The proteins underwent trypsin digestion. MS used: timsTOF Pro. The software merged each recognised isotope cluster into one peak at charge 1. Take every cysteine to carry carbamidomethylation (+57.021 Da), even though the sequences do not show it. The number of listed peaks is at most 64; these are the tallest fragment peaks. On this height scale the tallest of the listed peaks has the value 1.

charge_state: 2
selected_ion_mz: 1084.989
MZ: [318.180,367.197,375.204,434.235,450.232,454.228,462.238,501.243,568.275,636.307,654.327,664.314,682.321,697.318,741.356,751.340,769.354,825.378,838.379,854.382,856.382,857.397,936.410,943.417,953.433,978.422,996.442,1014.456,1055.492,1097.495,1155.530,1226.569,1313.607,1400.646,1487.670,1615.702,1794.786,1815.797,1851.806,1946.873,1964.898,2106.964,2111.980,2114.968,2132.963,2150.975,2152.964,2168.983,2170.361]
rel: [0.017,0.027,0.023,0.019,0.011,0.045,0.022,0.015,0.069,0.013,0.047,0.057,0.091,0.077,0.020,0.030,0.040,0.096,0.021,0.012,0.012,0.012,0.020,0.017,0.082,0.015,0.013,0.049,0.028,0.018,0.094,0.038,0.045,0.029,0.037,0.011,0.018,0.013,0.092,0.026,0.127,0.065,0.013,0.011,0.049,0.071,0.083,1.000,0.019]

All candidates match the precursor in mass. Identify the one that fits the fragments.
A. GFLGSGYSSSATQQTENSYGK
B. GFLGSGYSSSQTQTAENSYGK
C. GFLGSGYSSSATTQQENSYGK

C = GFLGSGYSSSATTQQENSYGK.

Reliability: high, 99%
Matched peaks:
2168.983	precursor
1964.898	y19
825.378	y7
1155.530	y10
1851.806	y18
682.321	b7
953.433	y8
697.318	y6
568.275	y5
664.314	b7-H2O
1014.456	b11
654.327	a7
454.228	y4
1313.607	y12
769.354	b8
1226.569	y11
1487.670	y14
751.340	b8-H2O
1400.646	y13
367.197	y3
1946.873	y19-H2O
375.204	b4
462.238	b5
838.379	b9-H2O
741.356	a8
936.410	y8-NH3
1794.786	y17
1097.495	b12-H2O
318.180	b3
943.417	b10
501.243	b6-H2O
2111.980	y20
996.442	b11-H2O
854.382	y16^2
856.382	b9